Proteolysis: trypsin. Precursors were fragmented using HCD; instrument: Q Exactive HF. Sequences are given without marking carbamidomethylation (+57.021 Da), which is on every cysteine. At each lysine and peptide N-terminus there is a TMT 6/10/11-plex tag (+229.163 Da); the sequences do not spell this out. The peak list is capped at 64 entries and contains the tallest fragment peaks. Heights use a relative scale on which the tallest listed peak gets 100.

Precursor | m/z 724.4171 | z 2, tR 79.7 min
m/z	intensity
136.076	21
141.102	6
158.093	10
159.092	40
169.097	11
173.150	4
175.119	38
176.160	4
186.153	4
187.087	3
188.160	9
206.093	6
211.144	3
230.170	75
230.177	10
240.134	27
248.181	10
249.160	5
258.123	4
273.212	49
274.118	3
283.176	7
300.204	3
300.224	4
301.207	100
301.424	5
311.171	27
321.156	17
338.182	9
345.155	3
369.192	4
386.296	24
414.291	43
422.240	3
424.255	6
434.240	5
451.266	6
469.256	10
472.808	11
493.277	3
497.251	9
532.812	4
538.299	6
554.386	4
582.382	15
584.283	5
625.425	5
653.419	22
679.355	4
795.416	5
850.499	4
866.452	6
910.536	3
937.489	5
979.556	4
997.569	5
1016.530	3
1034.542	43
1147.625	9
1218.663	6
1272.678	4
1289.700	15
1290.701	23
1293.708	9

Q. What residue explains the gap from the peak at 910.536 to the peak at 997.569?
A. The step is 87.033; serine (S) has residue mass 87.032 and matches it.

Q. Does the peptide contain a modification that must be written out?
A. No, nothing to report.

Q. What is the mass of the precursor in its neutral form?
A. 1446.820 Da, which is the difference m/z − 1.00728 multiplied by 2.

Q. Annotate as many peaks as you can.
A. 175.12 (y_1); 338.18 (y_2); 451.27 (y_3); 538.30 (y_4); 795.42 (y_6); 866.45 (y_7); 937.49 (y_8); 1034.54 (y_9); 1147.63 (y_10); 301.21 (b_1); 414.29 (b_2); 582.38 (b_4); 653.42 (b_5); 910.54 (b_7); 997.57 (b_8); 158.09 (y_1-17); 321.16 (y_2-17); 434.24 (y_3-17); 1016.53 (y_9-18); 979.56 (b_8-18); 273.21 (a_1); 386.30 (a_2); 554.39 (a_4); 625.43 (a_5); 141.10 (int PA-28); 169.10 (int PA); 211.14 (int LP); 240.13 (int PAA); 258.12 (int AW); 274.12 (int WS); 311.17 (int PAAA); 345.16 (int AWS); 497.25 (int PAAAW); 584.28 (int PAAAWS); 136.08 (imm(Y)); 159.09 (imm(W)); 230.17 (whole tag)

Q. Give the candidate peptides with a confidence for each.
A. ALPAAAWSLYR
Reliability: high, 99%

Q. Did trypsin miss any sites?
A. Missed cleavages: none.

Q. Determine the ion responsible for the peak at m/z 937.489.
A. The signal at m/z 937.489 corresponds to y_8, namely the last 8 residues (AAAWSLYR), charge 1+.

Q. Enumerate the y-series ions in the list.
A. y1, y2, y3, y4, y6, y7, y8, y9 and y10.